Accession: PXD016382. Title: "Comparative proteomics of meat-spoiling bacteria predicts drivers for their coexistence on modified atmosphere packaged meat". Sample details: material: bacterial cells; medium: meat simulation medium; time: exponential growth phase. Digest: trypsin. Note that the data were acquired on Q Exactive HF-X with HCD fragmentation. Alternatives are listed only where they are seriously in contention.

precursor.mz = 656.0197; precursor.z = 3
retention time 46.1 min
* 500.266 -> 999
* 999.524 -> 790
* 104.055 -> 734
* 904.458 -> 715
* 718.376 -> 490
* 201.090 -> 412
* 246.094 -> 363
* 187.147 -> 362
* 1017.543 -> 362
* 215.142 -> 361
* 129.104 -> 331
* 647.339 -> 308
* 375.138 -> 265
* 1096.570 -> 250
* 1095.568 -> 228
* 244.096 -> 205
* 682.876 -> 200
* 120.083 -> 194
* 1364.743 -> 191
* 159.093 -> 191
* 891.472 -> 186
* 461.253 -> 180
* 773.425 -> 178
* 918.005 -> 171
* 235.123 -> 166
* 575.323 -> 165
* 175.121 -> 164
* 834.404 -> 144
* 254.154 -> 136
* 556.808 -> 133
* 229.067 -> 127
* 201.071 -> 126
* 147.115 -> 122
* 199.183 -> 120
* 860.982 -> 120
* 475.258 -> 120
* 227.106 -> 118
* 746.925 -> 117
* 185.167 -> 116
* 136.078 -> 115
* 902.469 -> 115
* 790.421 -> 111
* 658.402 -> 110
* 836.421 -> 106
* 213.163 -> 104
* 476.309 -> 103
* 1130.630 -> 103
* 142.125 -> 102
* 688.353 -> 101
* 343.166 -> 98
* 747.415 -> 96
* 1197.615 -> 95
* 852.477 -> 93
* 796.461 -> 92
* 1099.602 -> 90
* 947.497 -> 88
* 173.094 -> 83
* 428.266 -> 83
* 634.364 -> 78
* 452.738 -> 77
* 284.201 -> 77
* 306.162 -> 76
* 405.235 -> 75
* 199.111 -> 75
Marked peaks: 175.121 = y1, 306.162 = y2, 405.235 = y3, 647.339 = y5, 718.376 = y6, 904.458 = y7, 1017.543 = y8, 1130.630 = y9, 1364.743 = y11, 682.876 = y11++, 746.925 = y12++, 796.461 = y13++, 860.982 = y14++, 918.005 = y15++, 246.094 = b2, 375.138 = b3, 836.421 = b7, 475.258 = b8++, 229.067 = b2-NH3, 343.166 = internal-NEV, 104.055 = M immonium, 159.093 = W immonium
Top hit: MNEVKPHLLWANQVMR, probability 0.99
Formula: C87H140N26O22S2
Theoretical neutral mass: 1965.0077 Da
Mass error: +15.0 ppm
Share of listed intensity explained: 40%
Bond coverage: 13 of 15
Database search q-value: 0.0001
Protein: HpcH/HpaI aldolase/citrate lyase family protein (RAK27_13175, A0AAW9JWD8)
Species: Carnobacterium maltaromaticum
Precursor neutral mass: 1965.037 Da
Another precursor seems to contribute: EALPEDAGEIIR, 2+, precursor 656.85. Ions: 201.090 = b2, 658.402 = y6, 773.425 = y7, 902.469 = y8, 999.524 = y9